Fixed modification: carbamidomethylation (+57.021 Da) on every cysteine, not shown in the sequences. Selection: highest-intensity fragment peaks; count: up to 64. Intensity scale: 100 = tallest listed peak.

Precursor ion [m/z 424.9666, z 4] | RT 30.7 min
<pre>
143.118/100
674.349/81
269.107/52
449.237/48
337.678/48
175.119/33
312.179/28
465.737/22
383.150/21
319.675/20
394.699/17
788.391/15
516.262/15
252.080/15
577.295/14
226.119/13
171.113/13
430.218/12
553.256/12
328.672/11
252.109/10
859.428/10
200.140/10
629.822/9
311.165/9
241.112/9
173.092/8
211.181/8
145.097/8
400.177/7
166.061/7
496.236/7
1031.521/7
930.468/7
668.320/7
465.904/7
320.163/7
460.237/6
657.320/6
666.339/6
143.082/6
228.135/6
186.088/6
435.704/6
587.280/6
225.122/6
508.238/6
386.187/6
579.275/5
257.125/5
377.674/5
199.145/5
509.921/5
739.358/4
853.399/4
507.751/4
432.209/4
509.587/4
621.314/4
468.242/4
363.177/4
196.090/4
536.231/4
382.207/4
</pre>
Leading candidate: GIMHNLTAANPQHHR, probability 99%
Elemental formula: C71H113N27O20S
Theoretical neutral mass: 1695.8376 Da
Precursor error: -0.2 ppm
Explained intensity: 83%
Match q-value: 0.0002
Source protein: Galactofuranosyltransferase GlfT2 (glfT2, O53585)
Position in protein: 528-542
Precursor neutral mass: 1695.837 Da
Order not shown by the fragments: G1-I2
Assignments: 143.082 [internal AA] | 143.118 [a2] | 145.097 [internal TA-CO] | 171.113 [b2] | 173.092 [internal TA] | 175.119 [y1] | 186.088 [internal AN] | 200.140 [internal NL-CO] | 225.122 [y3^2+] | 226.119 [internal PQ] | 228.135 [internal NL] | 241.112 [internal MH-CO] | 252.109 [internal HN] | 257.125 [internal AAN] | 269.107 [internal MH] | 312.179 [y2] | 337.678 [y5^2+] | 363.177 [internal PQH] | 382.207 [y10^3+] | 383.150 [internal MHN] | 386.187 [y6-NH3^2+] | 394.699 [y6^2+] | 430.218 [y7^2+] | 432.209 [y3-NH3] | 449.237 [y3] | 465.737 [y8^2+] | 465.904 [y12^3+] | 496.236 [internal IMHN] | 507.751 [y9-NH3^2+] | 509.587 [y13^3+] | 509.921 [y13^3+ isotope] | 516.262 [y9^2+] | 536.231 [b5-NH3] | 553.256 [b5] | 577.295 [y4] | 621.314 [y11-NH3^2+] | 629.822 [y11^2+] | 657.320 [y5-NH3] | 666.339 [b6] | 674.349 [y5] | 788.391 [y6] | 859.428 [y7] | 930.468 [y8] | 1031.521 [y9]

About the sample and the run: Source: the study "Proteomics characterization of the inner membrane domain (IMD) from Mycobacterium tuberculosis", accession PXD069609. Sample from Mycobacterium tuberculosis TBR27. Recorded for this sample: material: inner membrane domain fraction; medium: Middlebrook 7H9 with OADC. Protein digestion was performed with trypsin. MS instrument: Q Exactive.